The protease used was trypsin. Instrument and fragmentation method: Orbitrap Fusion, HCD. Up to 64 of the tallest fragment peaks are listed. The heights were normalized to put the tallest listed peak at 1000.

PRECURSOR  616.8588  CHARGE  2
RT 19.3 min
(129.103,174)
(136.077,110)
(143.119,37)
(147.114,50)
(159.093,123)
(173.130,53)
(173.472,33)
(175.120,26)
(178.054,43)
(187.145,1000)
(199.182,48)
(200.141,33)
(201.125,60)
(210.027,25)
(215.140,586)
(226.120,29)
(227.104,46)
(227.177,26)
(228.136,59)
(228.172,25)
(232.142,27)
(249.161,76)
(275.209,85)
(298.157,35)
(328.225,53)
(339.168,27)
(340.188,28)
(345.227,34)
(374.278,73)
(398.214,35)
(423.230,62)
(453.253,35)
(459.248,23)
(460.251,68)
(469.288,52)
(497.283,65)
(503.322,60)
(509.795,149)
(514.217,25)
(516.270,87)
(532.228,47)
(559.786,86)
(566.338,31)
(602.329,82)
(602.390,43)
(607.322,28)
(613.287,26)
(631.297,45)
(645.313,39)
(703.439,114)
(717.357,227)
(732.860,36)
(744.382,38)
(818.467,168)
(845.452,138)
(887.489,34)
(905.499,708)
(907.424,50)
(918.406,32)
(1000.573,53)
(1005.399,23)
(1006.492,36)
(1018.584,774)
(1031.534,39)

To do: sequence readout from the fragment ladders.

Converting the precursor at m/z 616.8588 (2+) to neutral mass gives 1231.703 Da.

Beginning at water plus a proton (19.018), read the y ions from the C-terminus:
y1 147.114: +128.096 = K
y2 275.209: +128.095 = K
y3 374.278: +99.069 = V
y4 503.322: +129.044 = E
y5 602.390: +99.068 = V
y6 703.439: +101.049 = T
y7 818.467: +115.028 = D
y8 905.499: +87.032 = S
y9 1018.584: +113.085 = L/I
Beyond the last y ion, up to the whole peptide (MH+): 214.13 = a gap consistent with L/I + T

b ladder, read from the N-terminal end, beginning with a proton (1.007):
b2 215.140: +214.133 = a gap consistent with L/I + T
b3 328.225: +113.085 = L/I

Sequence with mass gaps: [gap 214.133]LSDTVEVKK. Mass does not tell L from I, so L stands for either.

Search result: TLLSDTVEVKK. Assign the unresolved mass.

The gap of 214.133 is TL, calculated 214.132.
Calculated mass 1231.702 Da; observed 1231.703 Da.

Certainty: near certain, 99%
Peak identities:
  147.11 y1 +K
  275.21 y2 +K
  374.28 y3 +V
  503.32 y4 +E
  602.39 y5 +V
  703.44 y6 +T
  818.47 y7 +D
  905.50 y8 +S
  453.25 y8 2+
  1018.58 y9 +L
  509.80 y9 2+
  566.34 y10 2+ +L
  215.14 b2 +TL
  328.23 b3 +L
  129.10 y1-H2O
  887.49 y8-H2O
  1000.57 y9-H2O
  187.15 a2
  173.13 internal-LS-CO
  199.18 internal-LL-CO
  201.13 internal-LS
  227.18 internal-LL
  228.17 internal-VK